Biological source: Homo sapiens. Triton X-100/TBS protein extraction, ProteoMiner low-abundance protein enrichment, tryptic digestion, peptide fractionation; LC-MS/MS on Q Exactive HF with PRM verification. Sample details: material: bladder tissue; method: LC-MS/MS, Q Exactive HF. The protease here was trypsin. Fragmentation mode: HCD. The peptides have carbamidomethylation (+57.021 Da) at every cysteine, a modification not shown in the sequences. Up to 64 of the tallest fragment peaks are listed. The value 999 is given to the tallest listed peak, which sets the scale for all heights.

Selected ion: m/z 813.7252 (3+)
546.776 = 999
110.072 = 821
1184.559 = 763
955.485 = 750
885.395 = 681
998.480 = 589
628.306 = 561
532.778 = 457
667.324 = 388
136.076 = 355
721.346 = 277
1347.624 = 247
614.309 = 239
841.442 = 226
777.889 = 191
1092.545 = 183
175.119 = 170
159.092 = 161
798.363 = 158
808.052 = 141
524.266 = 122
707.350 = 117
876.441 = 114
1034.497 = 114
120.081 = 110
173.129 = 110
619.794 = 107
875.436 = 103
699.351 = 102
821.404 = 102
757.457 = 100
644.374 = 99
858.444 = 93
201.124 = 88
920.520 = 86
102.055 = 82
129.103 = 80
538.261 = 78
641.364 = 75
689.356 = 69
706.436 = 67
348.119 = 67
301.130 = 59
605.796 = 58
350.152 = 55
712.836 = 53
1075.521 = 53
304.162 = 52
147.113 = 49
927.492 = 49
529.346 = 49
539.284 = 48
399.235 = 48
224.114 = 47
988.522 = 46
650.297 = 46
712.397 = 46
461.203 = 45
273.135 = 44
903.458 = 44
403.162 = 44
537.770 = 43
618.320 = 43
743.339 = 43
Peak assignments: y1 (175.119), y5 (667.324), y6 (798.363), y7 (885.395), y8 (998.480), y9 (1184.559), y10 (1347.624), b3 (399.235), b5 (641.364), b6 (712.397), b7 (841.442), b8 (955.485), b9 (1092.545), b9(2+) (546.776), b10(2+) (628.306), b11(2+) (721.346), b12(2+) (777.889), b13(2+) (821.404), y5-17 (650.297), b9-17 (1075.521), b9-18(2+) (537.770), b9-17(2+) (538.261), b10-17(2+) (619.794), b11-17(2+) (712.836), a8 (927.492), prec-17(3+) (808.052), int. LS-28 (173.129), int. LS (201.124), int. HY-28 (273.135), int. HY (301.130), int. YW (350.152), immonium E (102.055), immonium H (110.072), immonium Y (136.076), immonium W (159.092)
Assignment: RLEIEAENHYWLSMPYMTR, confident
Mods: none
Source protein: Large ribosomal subunit protein mL63 (MRPL57, Q9BQC6)
Taxon: Homo sapiens